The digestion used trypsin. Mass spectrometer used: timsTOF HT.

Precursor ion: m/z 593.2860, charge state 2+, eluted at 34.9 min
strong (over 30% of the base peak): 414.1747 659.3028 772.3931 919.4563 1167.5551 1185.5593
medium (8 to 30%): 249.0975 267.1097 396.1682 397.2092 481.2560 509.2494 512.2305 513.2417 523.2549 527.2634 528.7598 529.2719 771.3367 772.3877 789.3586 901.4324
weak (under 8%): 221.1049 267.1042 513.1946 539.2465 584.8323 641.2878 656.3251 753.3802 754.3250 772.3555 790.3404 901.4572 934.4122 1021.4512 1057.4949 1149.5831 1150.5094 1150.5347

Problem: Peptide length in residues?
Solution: 9 residues in total.

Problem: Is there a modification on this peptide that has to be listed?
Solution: No modification to report.

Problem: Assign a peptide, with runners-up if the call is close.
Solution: EHFIFDYSK (confidence 99%)

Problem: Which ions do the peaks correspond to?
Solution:
y3: 397.2092
y4: 512.2305
y5: 659.3028
y6: 772.3877
y7: 919.4563
y8^2: 528.7598
b2: 267.1097
b3: 414.1747
b4: 527.2634
b6: 789.3586
y5-H2O: 641.2878
y7-H2O: 901.4572
b2-H2O: 249.0975
b3-H2O: 396.1682
b4-H2O: 509.2494
b5-H2O: 656.3251
b6-H2O: 771.3367
b7-H2O: 934.4122
b8-H2O: 1021.4512
precursor: 1185.5593
FDYS internal: 513.1946
FIFD internal: 523.2549
IFDY internal: 539.2465

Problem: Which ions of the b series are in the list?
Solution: b2, b3, b4 and b6.

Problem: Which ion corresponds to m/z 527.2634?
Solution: The ion b4 accounts for m/z 527.2634: the first 4 residues (EHFI), charge 1+.

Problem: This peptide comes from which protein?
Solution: Glucose-6-phosphate isomerase (pgi, A0A3M7TDS9), residues 46 to 54.

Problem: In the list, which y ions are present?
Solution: y3, y4, y5, y6, y7 and y8.